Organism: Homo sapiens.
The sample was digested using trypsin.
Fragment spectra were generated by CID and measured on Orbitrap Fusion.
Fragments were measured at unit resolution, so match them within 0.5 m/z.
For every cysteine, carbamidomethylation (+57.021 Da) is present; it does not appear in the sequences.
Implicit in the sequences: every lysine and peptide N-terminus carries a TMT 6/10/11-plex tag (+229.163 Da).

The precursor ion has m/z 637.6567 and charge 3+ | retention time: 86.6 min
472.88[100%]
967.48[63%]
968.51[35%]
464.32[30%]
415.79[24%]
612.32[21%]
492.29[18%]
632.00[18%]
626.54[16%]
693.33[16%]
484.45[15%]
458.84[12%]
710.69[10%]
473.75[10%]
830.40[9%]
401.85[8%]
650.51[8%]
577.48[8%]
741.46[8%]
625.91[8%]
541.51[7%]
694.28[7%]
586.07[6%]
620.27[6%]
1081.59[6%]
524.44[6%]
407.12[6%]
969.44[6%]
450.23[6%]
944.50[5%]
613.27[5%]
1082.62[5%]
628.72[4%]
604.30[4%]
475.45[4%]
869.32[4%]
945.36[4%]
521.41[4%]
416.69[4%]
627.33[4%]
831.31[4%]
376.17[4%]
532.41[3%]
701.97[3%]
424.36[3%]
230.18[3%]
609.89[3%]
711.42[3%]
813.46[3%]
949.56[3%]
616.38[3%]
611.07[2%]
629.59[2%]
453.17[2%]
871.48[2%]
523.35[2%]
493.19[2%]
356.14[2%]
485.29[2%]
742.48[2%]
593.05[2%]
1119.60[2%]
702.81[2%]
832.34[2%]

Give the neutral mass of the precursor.
Computed: 1909.948 Da. Method: (m/z − 1.00728) × 3.

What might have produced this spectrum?
  FDSNHNPEEPNIIR: 99%

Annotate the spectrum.
- b5^2+, 415.79
- a2, 464.32
- b6^2+, 472.88
- y8^2+, 484.45
- b2, 492.29
- b2 isotope, 493.19
- b7^2+, 521.41
- y9^2+, 541.51
- y10^2+, 609.89
- y5, 612.32
- y5 isotope, 613.27
- precursor-H2O^3+, 632.00
- b9^2+, 650.51
- b4, 693.33
- b4 isotope, 694.28
- y12^2+, 710.69
- y6, 741.46
- y6 isotope, 742.48
- b5-NH3, 813.46
- b5, 830.40
- b5 isotope, 831.31
- b6, 944.50
- b6 isotope, 945.36
- y8-H2O, 949.56
- y8, 967.48
- y8 isotope, 968.51
- y9, 1081.59
- y9 isotope, 1082.62

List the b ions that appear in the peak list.
b2, b4, b5, b6, b7 and b9.